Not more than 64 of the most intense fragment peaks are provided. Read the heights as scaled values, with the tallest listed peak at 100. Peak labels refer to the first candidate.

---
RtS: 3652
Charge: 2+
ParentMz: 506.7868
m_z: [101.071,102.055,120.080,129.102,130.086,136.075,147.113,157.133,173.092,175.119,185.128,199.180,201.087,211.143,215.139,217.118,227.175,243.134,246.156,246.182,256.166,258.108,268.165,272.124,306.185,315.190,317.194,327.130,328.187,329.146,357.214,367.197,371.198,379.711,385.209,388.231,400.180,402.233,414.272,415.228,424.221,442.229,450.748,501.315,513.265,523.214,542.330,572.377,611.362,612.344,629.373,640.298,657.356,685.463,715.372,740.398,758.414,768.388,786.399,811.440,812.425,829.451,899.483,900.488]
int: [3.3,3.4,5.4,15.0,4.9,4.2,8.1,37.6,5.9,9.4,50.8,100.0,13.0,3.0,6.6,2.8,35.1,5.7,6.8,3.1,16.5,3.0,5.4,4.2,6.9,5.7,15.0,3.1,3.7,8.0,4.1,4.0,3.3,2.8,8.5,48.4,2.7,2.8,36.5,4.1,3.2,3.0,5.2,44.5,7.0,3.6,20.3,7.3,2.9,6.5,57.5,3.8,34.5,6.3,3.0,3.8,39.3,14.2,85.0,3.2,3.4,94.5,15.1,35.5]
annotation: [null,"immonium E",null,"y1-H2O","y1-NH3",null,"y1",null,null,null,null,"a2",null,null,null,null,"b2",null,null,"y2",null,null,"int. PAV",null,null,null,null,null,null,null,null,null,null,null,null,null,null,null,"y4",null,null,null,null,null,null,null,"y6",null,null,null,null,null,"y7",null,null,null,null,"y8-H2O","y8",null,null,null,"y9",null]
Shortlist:
1) LLEDGAPAVK | secure, 99%
Mods: none
Molecular formula: C45H77N11O15
Calculated monoisotopic mass: 1011.5601 Da
Bond coverage: 7 of 9
Protein: Metallo-beta-lactamase domain protein (CLOSTASPAR_02833, C0D0P6)
Protein positions: 380-389
Taxon: [Clostridium] asparagiforme
Measured neutral mass: 1011.559 Da
Order taken from the database: G5-A6, P7-A8
Looks chimeric with: LAAEQLAAAR/2 at m/z 507.29, with y1 175.119, b2 185.128, y2 246.156, b3 256.166, y3 317.194, b4 385.209, y4 388.231, y5 501.315, b5 513.265, y6 629.373, y7 758.414, y8 829.451, y9 900.488

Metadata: Experimental condition: material: cell lysate; treatment: vehicle (DMSO); time: 4 h. Protein cleavage by trypsin. The spectra were recorded on Orbitrap Fusion.